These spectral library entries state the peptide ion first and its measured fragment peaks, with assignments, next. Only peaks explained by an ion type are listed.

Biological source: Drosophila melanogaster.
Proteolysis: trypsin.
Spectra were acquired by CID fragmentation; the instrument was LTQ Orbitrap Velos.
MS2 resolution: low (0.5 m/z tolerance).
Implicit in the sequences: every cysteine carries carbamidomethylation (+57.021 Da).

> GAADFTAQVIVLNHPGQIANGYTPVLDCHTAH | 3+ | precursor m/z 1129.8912
625.28/72 y(5); 853.32/82 y(7); 861.51/79 b(9); 974.57/59 b(10); 976.10/393 y(18) 2+
1031.46/54 y(9)-H2O; 1035.65/98 y(19)-H2O 2+; 1044.71/192 y(19) 2+; 1049.44/400 y(9); 1050.48/257 y(9) isotope
1092.79/99 y(20)-H2O 2+; 1101.72/169 y(20) 2+; 1150.56/149 y(10); 1151.55/84 y(10) isotope; 1158.23/167 y(21) 2+
1186.67/60 b(12); 1198.88/108 y(22)-H2O 2+ or y(22)-NH3 2+; 1207.87/528 y(22) 2+; 1264.37/1000 y(23) 2+; 1304.83/75 y(24)-H2O 2+
1313.86/501 y(24) 2+; 1377.92/311 y(25) 2+; 1382.69/64 b(27) 2+; 1413.40/407 y(26) 2+; 1437.69/76 b(14)
1464.02/345 y(27) 2+; 1484.60/60 y(13); 1485.70/66 y(13) isotope; 1537.52/117 y(28) 2+; 1555.69/61 y(14)
1950.92/87 y(18); 1952.00/60 y(18) isotope
Posterior probability: 99%